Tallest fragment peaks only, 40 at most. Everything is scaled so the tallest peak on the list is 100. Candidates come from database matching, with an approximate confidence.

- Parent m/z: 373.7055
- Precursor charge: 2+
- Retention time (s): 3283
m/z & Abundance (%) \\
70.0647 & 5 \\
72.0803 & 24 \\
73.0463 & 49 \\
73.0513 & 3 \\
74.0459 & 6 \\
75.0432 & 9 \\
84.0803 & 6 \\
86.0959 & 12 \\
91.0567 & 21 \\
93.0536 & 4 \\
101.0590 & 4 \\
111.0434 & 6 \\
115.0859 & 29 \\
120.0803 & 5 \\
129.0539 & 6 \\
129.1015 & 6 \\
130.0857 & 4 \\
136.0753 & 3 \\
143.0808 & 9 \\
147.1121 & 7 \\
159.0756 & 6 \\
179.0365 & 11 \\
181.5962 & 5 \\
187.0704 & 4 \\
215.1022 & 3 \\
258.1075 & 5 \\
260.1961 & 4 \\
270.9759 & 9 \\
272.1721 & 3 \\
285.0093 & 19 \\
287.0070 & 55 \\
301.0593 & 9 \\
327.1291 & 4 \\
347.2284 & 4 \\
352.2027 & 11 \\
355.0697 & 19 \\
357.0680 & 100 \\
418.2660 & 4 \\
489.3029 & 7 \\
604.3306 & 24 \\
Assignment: [Carbamyl]-VDAASLK (good)
Modified residues: carbamylation on the N-terminus | Chemical formula: C31H55N9O12 | Theoretical neutral mass: 745.3970 Da | Backbone bonds with an ion: 6 of 6 | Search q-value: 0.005 | From protein: Decorin (DCN, P07585) | Protein's organism: Homo sapiens
Fragment ions: 115.09 [a1], 604.33 [y6], 72.08 [imm(V)], 86.10 [imm(L/I)], 143.08 [b1], 489.30 [y5], 147.11 [y1], 129.10 [y1-H2O], 84.08 [imm(K-NH3)], 258.11 [b2], 130.09 [y1-NH3], 260.20 [y2], 347.23 [y3], 418.27 [y4]

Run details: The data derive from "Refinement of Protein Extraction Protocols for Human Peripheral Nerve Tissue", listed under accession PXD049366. The sample was prepared from Homo sapiens. Conditions of this sample: material: sural nerve tissue, fresh frozen; extract: RIPA buffer then 8 M urea, Bullet Blender; dose: 600 µg tissue. Digested with trypsin. MS instrument: Orbitrap Eclipse | fragmentation: HCD.